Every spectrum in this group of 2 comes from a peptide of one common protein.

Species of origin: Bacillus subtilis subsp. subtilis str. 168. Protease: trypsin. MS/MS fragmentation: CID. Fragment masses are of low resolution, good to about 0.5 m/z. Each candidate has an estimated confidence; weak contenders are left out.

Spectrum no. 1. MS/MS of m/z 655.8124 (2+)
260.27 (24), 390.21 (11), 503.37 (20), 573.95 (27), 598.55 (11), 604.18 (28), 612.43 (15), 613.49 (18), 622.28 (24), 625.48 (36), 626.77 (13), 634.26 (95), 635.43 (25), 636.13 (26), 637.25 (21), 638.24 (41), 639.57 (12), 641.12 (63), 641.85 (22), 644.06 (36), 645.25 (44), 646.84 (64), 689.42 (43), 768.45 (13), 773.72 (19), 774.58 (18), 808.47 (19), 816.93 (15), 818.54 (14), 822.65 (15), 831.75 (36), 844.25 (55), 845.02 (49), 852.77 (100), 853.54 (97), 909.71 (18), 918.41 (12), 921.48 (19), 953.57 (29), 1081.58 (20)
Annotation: 390.21 y3 +ENK, 503.37 y4 +L, 689.42 y5 +W, 953.57 y7 +TY, 1081.58 y8 +Q, 622.28 b4, 808.47 b5 +W, 921.48 b6 +L, 646.84 p-H2O^2
Candidate sequences:
- (+43.01)-WQTYWLENK - 90%

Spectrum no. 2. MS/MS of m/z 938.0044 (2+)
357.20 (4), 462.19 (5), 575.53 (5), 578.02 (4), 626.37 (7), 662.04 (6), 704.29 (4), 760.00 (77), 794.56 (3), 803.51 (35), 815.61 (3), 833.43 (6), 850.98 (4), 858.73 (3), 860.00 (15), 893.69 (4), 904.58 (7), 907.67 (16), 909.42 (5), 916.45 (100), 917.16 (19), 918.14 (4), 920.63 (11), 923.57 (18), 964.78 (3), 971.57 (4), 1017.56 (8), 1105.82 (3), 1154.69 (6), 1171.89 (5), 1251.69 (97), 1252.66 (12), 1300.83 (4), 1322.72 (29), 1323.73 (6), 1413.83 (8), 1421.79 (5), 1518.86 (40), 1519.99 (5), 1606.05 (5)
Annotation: 462.19 y3 +WEK, 575.53 y4 +L, 704.29 y5 +E, 833.43 y6 +E, 904.58 y7 +A, 1017.56 y8 +L, 1154.69 y9 +H, 578.02 y9^2, 1251.69 y10 +P, 626.37 y10^2, 1322.72 y11 +A, 662.04 y11^2, 1421.79 y12 +V, 1518.86 y13 +P, 760.00 y13^2, 803.51 y14^2 +S, 860.00 y15^2 +L, 357.20 b3 +(+43.01)-LLS, 858.73 b8, 971.57 b9 +L, 1171.89 b11 +AE, 1300.83 b12 +E, 1413.83 b13 +L, 794.56 y14-H2O^2, 850.98 y15-H2O^2, 1252.66 y10+i, 1323.73 y11+i, 1519.99 y13+i
Candidate sequences:
- (+43.01)-LLSPVAPHLAEELWEK - 85%

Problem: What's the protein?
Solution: Leucine--tRNA ligase (leuS, P36430).

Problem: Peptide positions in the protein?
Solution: WQTYWLENK (12-20), LLSPVAPHLAEELWEK (704-719).

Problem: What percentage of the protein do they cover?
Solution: The covered part amounts to 25 of 804 residues (3%).